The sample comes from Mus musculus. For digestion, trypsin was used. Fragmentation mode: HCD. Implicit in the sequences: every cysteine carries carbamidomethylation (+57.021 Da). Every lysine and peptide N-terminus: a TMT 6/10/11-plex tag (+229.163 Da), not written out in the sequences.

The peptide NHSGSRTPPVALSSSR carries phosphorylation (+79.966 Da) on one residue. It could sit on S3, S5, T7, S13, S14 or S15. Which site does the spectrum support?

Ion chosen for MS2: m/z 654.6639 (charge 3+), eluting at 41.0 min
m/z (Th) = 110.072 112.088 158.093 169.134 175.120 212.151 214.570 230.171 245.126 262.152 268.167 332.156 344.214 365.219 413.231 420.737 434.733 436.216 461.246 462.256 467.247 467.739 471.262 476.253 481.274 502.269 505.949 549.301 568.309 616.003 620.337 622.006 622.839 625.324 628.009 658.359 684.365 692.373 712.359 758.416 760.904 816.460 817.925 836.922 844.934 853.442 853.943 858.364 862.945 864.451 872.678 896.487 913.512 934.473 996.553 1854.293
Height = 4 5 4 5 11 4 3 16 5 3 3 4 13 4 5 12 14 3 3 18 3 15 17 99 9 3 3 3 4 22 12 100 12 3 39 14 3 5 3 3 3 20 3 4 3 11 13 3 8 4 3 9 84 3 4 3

The residue carrying it is T7: NHSGSRT[Phospho]PPVALSSSR. What is seen for b6^2+ at 434.733 and b5 at 712.359 fits T7 and does not fit S5. Placement on T7 fits b6^2+ at 434.733, b3 at 568.309 and b4 at 625.324; placement on S3 does not. Take y4 at 436.216, y8 at 816.460 and y9 at 913.512: this evidence fits T7 and not S13.

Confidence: almost certain, 99%
Peak assignments:
imm H 110.072
imm R-NH3 112.088
y1-NH3 158.093
y1 175.120
intact tag 230.171
y2-NH3 245.126
y2 262.152
int PVA 268.167
y3-NH3 332.156
b1 344.214
int PPVA 365.219
b6^2+ 434.733
y4 436.216
b7-H3PO4^2+ 476.253
b2 481.274
y5 549.301
b3 568.309
y6 620.337
precursor-H3PO4^3+ 622.006
b10-H3PO4^2+ 622.839
b4 625.324
b11-H3PO4^2+ 658.359
a5 684.365
y14-H3PO4^2+ 692.373
b5 712.359
b13-H3PO4^2+ 758.416
y15-H3PO4^2+ 760.904
y8 816.460
y9-NH3 896.487
y9 913.512
y10-H3PO4 996.553